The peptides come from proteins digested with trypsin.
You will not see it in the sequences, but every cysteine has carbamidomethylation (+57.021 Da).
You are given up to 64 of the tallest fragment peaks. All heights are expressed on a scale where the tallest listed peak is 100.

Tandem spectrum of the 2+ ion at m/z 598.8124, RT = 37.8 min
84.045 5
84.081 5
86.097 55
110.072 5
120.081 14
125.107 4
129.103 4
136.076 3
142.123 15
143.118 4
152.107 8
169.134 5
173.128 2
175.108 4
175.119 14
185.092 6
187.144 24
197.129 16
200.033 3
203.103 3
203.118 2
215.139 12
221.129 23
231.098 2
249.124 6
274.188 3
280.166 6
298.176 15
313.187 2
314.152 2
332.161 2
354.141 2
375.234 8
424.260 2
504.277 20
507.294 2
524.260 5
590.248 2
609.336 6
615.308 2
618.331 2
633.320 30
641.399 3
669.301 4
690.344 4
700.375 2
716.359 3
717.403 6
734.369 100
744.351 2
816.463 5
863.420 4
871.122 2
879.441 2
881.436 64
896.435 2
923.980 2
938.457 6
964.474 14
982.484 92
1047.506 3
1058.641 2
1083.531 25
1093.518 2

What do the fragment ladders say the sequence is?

The precursor at m/z 598.8124, charge 2+, has a neutral mass of 1195.610 Da.

y fragments, read from the C-terminus, starting with one water and one proton (19.018):
y1 175.119: +156.101 = R
y2 274.188: +99.069 = V
y3 375.234: +101.046 = T
y4 504.277: +129.043 = E
y5 633.320: +129.043 = E
y6 734.369: +101.049 = T
y7 881.436: +147.067 = F
y8 982.484: +101.048 = T
y9 1083.531: +101.047 = T
Last y ion to whole peptide (MH+): 113.09 = L/I

The spectrum is assigned to LTTFTEETVR, calculated mass 1195.608 Da. Telling L from I takes more than these masses.

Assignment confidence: secure
Fragment ions:
- E-H2O immonium, 84.045
- L/I immonium, 86.097
- F immonium, 120.081
- internal-TT-CO, 175.108
- y1+, 175.119
- internal-TT-H2O, 185.092
- a2+, 187.144
- b2-H2O+, 197.129
- internal-TT, 203.103
- b2+, 215.139
- internal-TF-CO, 221.129
- internal-TE, 231.098
- internal-TF, 249.124
- y2+, 274.188
- b3-H2O+, 298.176
- y3+, 375.234
- y4+, 504.277
- y5-H2O+, 615.308
- y5+, 633.320
- y6-H2O+, 716.359
- y6+, 734.369
- y7-H2O+, 863.420
- y7+, 881.436
- y8-H2O+, 964.474
- y8+, 982.484
- y9+, 1083.531
Further peaks fit a co-eluting peptide: TDHPFAPITVVSNNRK (3+, m/z 599.32): b3+ 354.141, y5+ 618.331, b6+ 669.301, y6+ 717.403, b8+ 879.441